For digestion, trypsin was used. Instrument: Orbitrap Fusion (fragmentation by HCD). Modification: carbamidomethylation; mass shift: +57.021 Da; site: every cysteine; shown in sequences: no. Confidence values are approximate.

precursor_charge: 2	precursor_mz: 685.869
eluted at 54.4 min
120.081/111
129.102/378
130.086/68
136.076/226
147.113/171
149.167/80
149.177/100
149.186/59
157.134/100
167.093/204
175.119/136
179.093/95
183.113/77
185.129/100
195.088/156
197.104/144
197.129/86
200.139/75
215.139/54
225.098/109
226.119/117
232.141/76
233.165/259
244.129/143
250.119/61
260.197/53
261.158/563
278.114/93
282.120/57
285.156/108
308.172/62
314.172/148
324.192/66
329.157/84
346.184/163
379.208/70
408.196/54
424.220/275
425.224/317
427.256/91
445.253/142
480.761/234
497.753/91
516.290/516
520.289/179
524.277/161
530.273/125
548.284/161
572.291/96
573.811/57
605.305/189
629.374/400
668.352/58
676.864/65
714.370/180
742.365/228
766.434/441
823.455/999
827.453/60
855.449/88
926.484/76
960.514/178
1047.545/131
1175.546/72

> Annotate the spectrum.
{"y8": 823.455, "y5": 516.290, "y7": 766.434, "y6": 629.374, "y9²⁺": 480.761, "b7": 742.365, "internal-HG-CO": 167.093, "b6": 605.305, "a7": 714.370, "a5": 520.289, "y9": 960.514, "y3": 346.184, "b5": 548.284, "y10²⁺": 524.277, "internal-HG": 195.088, "internal-SH-CO": 197.104, "y4": 445.253, "y1": 175.119, "y10": 1047.545, "b5-H2O": 530.273, "internal-SH": 225.098, "internal-AVN": 285.156, "internal-IA-CO": 157.134, "internal-IA": 185.129, "b8": 855.449, "a2": 197.129, "y3-NH3": 329.157, "b9": 926.484, "y2": 232.141, "internal-GHIA": 379.208, "b3": 324.192, "prec-H2O²⁺": 676.864, "internal-GHI": 308.172, "a8": 827.453, "y11²⁺": 573.811, "internal-SHG": 282.120}

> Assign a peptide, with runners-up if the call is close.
{"(-17.03)-QIVSHGHIAVNGR": "almost certain"}

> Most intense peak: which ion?
m/z 823.455 is due to y8, that is, the last 8 residues (GHIAVNGR), charge 1+.

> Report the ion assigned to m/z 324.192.
The m/z 324.192 peak is b3, meaning the first 3 residues (QIV), charge 1+.

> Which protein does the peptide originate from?
Small ribosomal subunit protein uS4 (rpsD, Q8RE43), residues 108 to 120.

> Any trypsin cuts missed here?
No site was missed.